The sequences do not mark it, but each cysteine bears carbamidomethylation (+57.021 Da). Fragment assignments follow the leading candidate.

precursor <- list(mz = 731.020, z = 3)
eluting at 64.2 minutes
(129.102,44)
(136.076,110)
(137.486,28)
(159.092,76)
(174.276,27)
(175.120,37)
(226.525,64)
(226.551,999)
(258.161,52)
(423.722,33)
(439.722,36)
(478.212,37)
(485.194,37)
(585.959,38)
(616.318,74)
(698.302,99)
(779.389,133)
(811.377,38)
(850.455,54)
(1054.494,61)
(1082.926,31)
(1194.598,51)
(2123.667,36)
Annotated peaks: 478.212 y4, 698.302 y6 +GY, 811.377 y7 +L, 1054.494 y9 +GW, 616.318 b6, 779.389 b7 +Y, 439.722 b8++ +V, 1194.598 b12, 129.102 y1-H2O, 136.076 immonium Y, 159.092 immonium W
Ranked matches:
1) ARGYPAYVTSAGWLGYSDEK (prob. 0.90)
Formula: C100H143N25O31
Calculated monoisotopic mass: 2190.0382 Da
Explained intensity: 35%

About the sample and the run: organism=Fomitopsis pinicola. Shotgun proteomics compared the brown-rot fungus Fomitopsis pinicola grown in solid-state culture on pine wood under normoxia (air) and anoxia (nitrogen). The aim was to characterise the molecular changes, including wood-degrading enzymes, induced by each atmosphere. Protease: trypsin. MS/MS acquired on Orbitrap Exploris 480.